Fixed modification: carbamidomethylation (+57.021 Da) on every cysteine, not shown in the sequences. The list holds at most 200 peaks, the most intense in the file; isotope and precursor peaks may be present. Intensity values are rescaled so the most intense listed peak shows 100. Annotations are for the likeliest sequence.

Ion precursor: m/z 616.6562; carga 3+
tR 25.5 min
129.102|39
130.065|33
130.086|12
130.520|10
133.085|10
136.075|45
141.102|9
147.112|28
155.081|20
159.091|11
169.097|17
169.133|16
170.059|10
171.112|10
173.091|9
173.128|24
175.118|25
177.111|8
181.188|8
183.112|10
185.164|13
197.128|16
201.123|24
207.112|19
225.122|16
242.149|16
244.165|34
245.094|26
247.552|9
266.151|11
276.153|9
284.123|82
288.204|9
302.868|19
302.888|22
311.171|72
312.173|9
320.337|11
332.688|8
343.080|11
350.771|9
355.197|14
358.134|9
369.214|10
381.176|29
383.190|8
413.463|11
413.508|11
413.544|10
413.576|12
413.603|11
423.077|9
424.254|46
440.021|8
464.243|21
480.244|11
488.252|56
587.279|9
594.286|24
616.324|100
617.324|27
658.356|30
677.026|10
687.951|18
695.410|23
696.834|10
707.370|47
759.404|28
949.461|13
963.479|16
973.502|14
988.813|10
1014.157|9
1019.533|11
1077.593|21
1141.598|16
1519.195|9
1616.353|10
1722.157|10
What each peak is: y1 at 147.112, y2 at 244.165, y4 at 488.252, y6 at 658.356, y7 at 759.404, y9 at 973.502, y11 at 1141.598, b2 at 155.081, b3 at 284.123, b4 at 381.176, b5 at 480.244, b6 at 594.286, b7 at 707.370, y1-H2O at 129.102, y1-NH3 at 130.086, y4-CH4SO at 424.254, y7-CH4SO at 695.410, y11-CH4SO at 1077.593, internal PVN at 311.171, internal TGLP at 369.214, internal GEPV at 383.190, internal PVN 13C at 312.173
Sequences that fit:
1) [Delta:H(2)C(2)]-AGEPVNIPADVTGLPM[Oxidation]PK (medium)
2) [Delta:H(2)C(2)]-AGEPVNIPADVTGLP[Oxidation]MPK (very low)
Organism: Mus musculus

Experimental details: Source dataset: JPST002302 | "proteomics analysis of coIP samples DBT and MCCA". The sample was obtained from Mus musculus. Experimental condition: treatment: anti-MCCA antibody pull-down. Enzyme used for proteolysis: trypsin. Data were collected with HCD fragmentation on Q Exactive.